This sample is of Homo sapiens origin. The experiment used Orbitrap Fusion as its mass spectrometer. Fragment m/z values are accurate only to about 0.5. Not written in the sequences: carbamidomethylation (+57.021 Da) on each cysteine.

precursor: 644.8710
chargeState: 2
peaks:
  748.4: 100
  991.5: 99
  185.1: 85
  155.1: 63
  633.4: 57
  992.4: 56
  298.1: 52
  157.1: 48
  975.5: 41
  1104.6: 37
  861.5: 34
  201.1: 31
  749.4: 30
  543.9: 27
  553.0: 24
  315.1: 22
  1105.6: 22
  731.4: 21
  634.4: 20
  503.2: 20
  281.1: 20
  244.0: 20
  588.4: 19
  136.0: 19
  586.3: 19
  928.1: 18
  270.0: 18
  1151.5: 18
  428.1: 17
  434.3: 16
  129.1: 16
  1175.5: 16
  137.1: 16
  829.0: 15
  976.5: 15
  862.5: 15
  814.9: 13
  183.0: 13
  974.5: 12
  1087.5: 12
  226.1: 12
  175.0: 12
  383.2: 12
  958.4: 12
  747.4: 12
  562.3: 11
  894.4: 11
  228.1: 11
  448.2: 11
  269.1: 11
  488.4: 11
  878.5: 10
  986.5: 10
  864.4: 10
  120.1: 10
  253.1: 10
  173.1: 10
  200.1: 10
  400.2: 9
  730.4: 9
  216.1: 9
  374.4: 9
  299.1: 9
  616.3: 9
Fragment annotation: 434.3 (y3 +LK[+8.0142]R[+10.0083]), 562.3 (y4 +Q), 633.4 (y5 +A), 748.4 (y6 +D), 861.5 (y7 +I), 975.5 (y8 +N), 488.4 (y8^2), 1104.6 (y9 +E), 1175.5 (y10 +A), 588.4 (y10^2), 428.1 (b4), 730.4 (y6-18), 731.4 (y6-17), 157.1 (a2), 400.2 (a4), 185.1 (y1 or b2), 553.0 (y9^2 or b10^2), 1087.5 (b10-17 or y9-17), 634.4 (y5 13C), 749.4 (y6 13C), 862.5 (y7 13C), 976.5 (y8 13C), 1105.6 (y9 13C)
Interpretation: LAENIDAQLK[+8.0142]R[+10.0083]
Posterior probability: 99%
Mass error: +0.7 ppm
Explained intensity: 46%
Bonds covered: 8 of 10
Protein: Nuclear pore glycoprotein p62 (NUP62, P37198)
Taxon: Homo sapiens
Order taken from the database: L9-R11